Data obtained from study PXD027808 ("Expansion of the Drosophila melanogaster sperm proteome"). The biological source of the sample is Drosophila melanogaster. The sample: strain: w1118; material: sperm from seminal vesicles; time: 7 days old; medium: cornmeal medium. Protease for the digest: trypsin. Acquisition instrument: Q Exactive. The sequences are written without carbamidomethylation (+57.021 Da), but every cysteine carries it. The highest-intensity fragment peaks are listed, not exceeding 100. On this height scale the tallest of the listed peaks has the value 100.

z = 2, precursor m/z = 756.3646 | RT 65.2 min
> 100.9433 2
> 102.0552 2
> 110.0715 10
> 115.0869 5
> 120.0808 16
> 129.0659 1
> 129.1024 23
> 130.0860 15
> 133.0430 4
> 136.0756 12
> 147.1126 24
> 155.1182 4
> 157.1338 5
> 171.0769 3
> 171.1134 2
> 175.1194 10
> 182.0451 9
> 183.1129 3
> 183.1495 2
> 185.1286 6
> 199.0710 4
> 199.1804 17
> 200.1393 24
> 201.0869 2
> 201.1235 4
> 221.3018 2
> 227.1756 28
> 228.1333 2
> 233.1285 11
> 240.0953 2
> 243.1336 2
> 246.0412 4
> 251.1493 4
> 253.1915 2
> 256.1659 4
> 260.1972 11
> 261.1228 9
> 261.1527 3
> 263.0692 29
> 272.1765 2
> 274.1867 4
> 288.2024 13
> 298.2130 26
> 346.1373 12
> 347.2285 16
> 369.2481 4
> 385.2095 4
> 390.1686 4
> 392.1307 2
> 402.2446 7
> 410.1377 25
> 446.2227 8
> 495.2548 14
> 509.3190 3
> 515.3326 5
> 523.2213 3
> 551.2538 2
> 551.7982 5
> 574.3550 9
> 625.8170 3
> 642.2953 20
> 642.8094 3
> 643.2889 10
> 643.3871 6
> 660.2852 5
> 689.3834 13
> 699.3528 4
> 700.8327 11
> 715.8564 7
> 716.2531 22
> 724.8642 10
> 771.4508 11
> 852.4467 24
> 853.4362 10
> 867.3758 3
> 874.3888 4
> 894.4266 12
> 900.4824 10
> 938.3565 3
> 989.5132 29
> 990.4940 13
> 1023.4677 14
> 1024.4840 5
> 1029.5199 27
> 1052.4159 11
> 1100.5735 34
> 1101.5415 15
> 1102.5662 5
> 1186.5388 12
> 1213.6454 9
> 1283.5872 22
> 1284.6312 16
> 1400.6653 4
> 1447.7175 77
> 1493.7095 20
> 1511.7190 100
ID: DM(+15.99)FLHYDNISLK (very high)
Mods: oxidation on M2
Bonds covered: 10 of 11
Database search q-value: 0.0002
Organism: Drosophila melanogaster
Order not shown by the fragments: D1-M2
Annotation: {"110.07": "imm(H)", "120.08": "imm(F)", "129.10": "y(1)-H2O", "130.09": "y(1)-NH3", "136.08": "imm(Y)", "147.11": "y(1)", "199.07": "b(2)-CH4SO", "260.20": "y(2)", "263.07": "b(2)", "346.14": "b(3)-CH4SO", "347.23": "y(3)", "392.13": "b(3)-H2O", "410.14": "b(3)", "495.25": "y(8)^2", "523.22": "b(4)", "551.80": "y(9)^2", "574.36": "y(5)", "660.29": "b(5)", "689.38": "y(6)", "852.45": "y(7)", "989.51": "y(8)", "1052.42": "b(8)", "1511.72": "prec"}
Apparently also in the isolation window: LLALAEEQQLQVR, charge 2, m/z 755.93; its peaks: y(1) 175.12, b(2) 227.18, y(2) 274.19, b(3) 298.21, y(3) 402.24, y(4) 515.33, y(5) 643.39, y(6) 771.45, y(9) 1100.57, y(10) 1213.65